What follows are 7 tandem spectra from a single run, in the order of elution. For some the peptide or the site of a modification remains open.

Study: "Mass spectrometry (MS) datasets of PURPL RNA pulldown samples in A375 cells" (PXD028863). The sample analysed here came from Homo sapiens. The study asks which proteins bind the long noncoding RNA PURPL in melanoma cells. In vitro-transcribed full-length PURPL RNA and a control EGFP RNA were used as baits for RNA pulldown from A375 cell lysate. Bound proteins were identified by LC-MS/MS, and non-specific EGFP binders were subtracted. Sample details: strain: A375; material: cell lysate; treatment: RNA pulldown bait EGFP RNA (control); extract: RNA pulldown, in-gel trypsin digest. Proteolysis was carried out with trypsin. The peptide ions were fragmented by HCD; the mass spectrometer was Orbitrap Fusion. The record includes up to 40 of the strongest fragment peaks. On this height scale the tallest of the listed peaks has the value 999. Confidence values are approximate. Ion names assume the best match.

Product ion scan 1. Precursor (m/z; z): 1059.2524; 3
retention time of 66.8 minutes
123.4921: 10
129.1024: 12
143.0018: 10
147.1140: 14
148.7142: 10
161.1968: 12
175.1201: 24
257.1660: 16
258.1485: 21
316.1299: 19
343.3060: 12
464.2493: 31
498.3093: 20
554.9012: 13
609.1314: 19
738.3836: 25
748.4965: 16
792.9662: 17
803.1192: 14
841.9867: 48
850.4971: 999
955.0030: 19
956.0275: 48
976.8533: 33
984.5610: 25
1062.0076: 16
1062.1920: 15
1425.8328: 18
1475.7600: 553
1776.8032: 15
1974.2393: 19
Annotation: nothing assigned
Sequences that fit: no peptide assigned

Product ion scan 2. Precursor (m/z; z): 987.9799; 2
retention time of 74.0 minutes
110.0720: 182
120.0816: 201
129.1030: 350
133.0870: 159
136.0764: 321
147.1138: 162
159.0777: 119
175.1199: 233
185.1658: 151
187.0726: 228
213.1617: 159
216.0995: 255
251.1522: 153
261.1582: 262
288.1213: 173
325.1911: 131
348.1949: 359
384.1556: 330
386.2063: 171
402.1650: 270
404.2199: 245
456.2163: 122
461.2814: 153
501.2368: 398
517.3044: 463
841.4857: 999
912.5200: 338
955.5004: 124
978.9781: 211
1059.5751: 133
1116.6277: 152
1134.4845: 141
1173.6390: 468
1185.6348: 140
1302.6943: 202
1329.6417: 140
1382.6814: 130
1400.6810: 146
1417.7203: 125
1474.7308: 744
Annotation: y1 +K 147.1138, y2 +N 261.1582, y3 +E[Methyl] 404.2199, y4 +L 517.3044, y7 +PNI 841.4857, y8 +A 912.5200, y9 +F 1059.5751, y10 +G 1116.6277, y11 +G 1173.6390, y12 +E 1302.6943, y13 +D 1417.7203, y14 +G 1474.7308, b2 +DA 187.0726, b3 +T 288.1213, b4 +N 402.1650, b5 +V 501.2368, b12 1134.4845, y1-H2O 129.1030, y3-H2O 386.2063, y13-NH3 1400.6810, b4-H2O 384.1556, a2 159.0777, precursor-H2O(2+) 978.9781, internal TN 216.0995, internal PNI 325.1911, immonium F 120.0816
Sequences that fit:
#1 DATNVGDEGGFAPNILE[Methyl]NK (prob. 0.90)

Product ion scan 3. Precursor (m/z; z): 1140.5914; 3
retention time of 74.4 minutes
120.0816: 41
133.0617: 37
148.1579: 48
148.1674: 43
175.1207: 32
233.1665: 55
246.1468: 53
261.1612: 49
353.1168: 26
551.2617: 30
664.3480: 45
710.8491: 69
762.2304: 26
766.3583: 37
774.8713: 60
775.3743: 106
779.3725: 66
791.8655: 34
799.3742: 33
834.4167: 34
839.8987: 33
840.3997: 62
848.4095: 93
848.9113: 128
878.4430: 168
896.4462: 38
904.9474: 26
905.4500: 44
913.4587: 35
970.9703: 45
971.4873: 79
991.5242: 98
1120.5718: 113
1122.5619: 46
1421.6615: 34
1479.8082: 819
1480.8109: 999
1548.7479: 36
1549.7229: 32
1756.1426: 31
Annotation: b5 551.2617, b6 +I 664.3480, b7 +D 779.3725, b8 +V 878.4430, b9 +L 991.5242, b10 +E 1120.5718, b13(2+) +GNE 710.8491, b14 +Q 1548.7479, b14(2+) 774.8713, b15(2+) +F 848.4095, b16(2+) +I 904.9474, b14-NH3(2+) 766.3583, b15-NH3(2+) 839.8987, b16-NH3(2+) 896.4462, immonium F 120.0816, b14(2+) isotope 775.3743, b15-NH3(2+) isotope 840.3997, b15(2+) isotope 848.9113, b16(2+) isotope 905.4500
Sequences that fit:
#1 LGEHNIDVLEGNEQFINAAKIITHPNFNGNT (prob. 0.90)

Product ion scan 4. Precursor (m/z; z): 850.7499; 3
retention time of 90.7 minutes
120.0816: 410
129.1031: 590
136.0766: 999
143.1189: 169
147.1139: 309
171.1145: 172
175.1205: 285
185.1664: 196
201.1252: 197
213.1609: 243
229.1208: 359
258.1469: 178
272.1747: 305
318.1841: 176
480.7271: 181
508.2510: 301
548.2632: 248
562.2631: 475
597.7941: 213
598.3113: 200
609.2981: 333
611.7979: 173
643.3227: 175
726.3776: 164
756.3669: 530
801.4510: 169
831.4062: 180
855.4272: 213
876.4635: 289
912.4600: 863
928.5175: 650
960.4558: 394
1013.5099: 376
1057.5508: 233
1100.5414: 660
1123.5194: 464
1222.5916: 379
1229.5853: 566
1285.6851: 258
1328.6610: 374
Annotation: y1 +K 147.1139, y4 +TME 508.2510, y5 +T 609.2981, y6 +F 756.3669, y7 +V 855.4272, y8 +G 912.4600, y9 +T 1013.5099, y10 +S 1100.5414, y11 +E 1229.5853, y12 +V 1328.6610, b8 831.4062, b9 +E 960.4558, b9(2+) 480.7271, b10 +Y 1123.5194, b10(2+) 562.2631, b11 +V 1222.5916, b11(2+) 611.7979, y1-H2O 129.1031, y2-H2O 258.1469, internal VE-CO 201.1252, internal VE 229.1208, immonium F 120.0816, immonium Y 136.0766
Sequences that fit:
#1 IKW[Dioxidation]GDAGAEYVVESTGVFTTMEK (prob. 0.80)

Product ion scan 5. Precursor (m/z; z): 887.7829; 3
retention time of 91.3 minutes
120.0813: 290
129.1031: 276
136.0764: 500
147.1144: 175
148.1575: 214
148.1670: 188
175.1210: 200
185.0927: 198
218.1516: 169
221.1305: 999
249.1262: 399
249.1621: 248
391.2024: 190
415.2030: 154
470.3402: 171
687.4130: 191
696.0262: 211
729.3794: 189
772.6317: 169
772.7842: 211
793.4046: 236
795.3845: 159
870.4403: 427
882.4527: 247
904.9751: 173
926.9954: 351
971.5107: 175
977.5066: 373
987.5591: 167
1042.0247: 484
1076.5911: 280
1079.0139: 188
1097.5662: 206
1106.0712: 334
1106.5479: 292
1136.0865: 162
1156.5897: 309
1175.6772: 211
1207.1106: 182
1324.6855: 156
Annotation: y1 +K 147.1144, y2 +A 218.1516, y11 1324.6855, y15(2+) 870.4403, y16(2+) +I 926.9954, y17(2+) +T 977.5066, y18(2+) +E 1042.0247, y19(2+) +Q 1106.0712, y20(2+) +T 1156.5897, y21(2+) +T 1207.1106, b2 +TF 249.1262, y1-H2O 129.1031, a2 221.1305, immonium F 120.0813
Sequences that fit:
#1 TFTTQETITNAETAKEW[Dioxidation]FLQAAK (prob. 0.35)

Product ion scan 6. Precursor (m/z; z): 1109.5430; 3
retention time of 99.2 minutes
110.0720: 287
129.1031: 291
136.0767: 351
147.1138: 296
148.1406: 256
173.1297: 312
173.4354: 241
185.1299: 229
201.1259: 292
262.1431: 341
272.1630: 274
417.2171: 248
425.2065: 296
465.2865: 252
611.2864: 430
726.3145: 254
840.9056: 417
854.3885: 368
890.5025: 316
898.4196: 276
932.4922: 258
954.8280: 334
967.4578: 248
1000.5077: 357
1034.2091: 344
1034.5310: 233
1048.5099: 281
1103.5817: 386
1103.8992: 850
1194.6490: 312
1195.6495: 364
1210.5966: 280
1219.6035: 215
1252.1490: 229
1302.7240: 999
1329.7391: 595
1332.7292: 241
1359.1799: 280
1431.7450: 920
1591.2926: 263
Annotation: y1 +K 147.1138, y2 +D 262.1431, y3 +Y 425.2065, y4 +W 611.2864, y5 +D 726.3145, y7 +IQ 967.4578, y14(2+) 898.4196, b2 +LA 185.1299, b3 +S 272.1630, b8 890.5025, y1-H2O 129.1031, b4-H2O 417.2171, immonium Y 136.0767
Sequences that fit:
#1 LASYLDKVQALEEANNDLEN[Deamidated]KIQDWYDK (prob. 0.40)
#2 LASYLDKVQALEEAN[Deamidated]NDLENKIQDWYDK (prob. 0.35)
#3 LASYLDKVQALEEANN[Deamidated]DLENKIQDWYDK (prob. 0.05)

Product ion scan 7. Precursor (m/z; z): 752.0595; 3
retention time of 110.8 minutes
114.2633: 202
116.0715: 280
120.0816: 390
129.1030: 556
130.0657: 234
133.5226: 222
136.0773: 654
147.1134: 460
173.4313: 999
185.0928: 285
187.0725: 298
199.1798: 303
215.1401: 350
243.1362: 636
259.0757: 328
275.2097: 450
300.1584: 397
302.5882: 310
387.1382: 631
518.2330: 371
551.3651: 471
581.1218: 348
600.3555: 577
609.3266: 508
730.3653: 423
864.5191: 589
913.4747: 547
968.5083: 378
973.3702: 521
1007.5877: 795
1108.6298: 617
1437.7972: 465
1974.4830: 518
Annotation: y1 +K 147.1134, y2 +K 275.2097, y4 +YL 551.3651, y7 +ELA 864.5191, y8 +E[Methyl] 1007.5877, y9 +T 1108.6298, y12 +ESL 1437.7972, y15(2+) +M[Oxidation]QI 913.4747, b2 +AD 187.0725, b3 +L 300.1584, y1-H2O 129.1030, internal LEM[Oxidation]Q 518.2330, immonium Y 136.0773
Sequences that fit:
#1 ADLEM[Oxidation]QIESLTE[Methyl]ELAYLKK (prob. 0.80)
#2 ADLEM[Oxidation]QIESLTEE[Methyl]LAYLKK (prob. 0.05)